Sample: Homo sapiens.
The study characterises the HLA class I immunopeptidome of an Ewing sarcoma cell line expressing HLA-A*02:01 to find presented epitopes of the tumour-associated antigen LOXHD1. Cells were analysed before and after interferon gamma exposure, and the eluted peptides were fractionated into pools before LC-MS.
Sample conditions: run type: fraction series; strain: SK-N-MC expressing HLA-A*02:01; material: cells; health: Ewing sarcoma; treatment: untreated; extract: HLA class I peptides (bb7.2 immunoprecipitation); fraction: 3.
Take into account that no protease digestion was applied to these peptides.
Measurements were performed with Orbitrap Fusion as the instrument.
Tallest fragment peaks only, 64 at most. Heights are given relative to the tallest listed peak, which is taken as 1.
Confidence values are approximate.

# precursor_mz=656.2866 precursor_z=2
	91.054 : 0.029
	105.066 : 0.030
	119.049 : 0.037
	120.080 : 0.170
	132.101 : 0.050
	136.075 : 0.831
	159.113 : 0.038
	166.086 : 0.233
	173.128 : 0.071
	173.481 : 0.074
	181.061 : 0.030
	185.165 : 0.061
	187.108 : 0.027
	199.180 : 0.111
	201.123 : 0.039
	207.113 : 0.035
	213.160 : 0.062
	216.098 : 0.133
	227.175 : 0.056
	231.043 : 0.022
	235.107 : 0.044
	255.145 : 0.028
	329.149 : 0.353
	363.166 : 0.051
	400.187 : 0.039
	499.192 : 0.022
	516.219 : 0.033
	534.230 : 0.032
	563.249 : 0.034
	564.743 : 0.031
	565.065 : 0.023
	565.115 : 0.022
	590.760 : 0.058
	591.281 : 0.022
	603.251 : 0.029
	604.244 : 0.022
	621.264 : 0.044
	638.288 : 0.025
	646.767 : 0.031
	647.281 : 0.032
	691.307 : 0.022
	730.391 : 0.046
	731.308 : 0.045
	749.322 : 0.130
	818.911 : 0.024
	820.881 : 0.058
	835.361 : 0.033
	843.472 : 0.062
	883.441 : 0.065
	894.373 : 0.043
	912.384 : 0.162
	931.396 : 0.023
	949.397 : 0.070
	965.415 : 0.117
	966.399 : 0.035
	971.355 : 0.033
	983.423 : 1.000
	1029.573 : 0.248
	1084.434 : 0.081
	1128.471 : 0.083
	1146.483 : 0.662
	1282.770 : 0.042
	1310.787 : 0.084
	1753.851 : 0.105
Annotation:
- y1, 166.086
- y2, 329.149
- y3, 400.187
- y4, 563.249
- y5, 691.307
- y7, 835.361
- y9, 949.397
- b2, 216.098
- b3, 363.166
- b6, 534.230
- b7, 621.264
- b8, 749.322
- b9, 912.384
- b10, 983.423
- b11, 1146.483
- y9-H2O, 931.396
- b6-H2O, 516.219
- b7-H2O, 603.251
- b8-H2O, 731.308
- b9-H2O, 894.373
- b10-H2O, 965.415
- b10-NH3, 966.399
- b11-H2O, 1128.471
- precursor-H2O²⁺, 647.281
- internal-YA-CO, 207.113
- internal-YA, 235.107
- Imm-F, 120.080
- Imm-Y, 136.075
Match: SQFGGGSQYAYF (confidence 99%)
Theoretical neutral mass: 1310.5568 Da; Mass error: +1.4 ppm; Intensity explained: 71%; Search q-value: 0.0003; Protein: Eukaryotic translation initiation factor 3 subunit D (EIF3D, O15371); Organism: Homo sapiens; Order not shown by the fragments: S1-Q2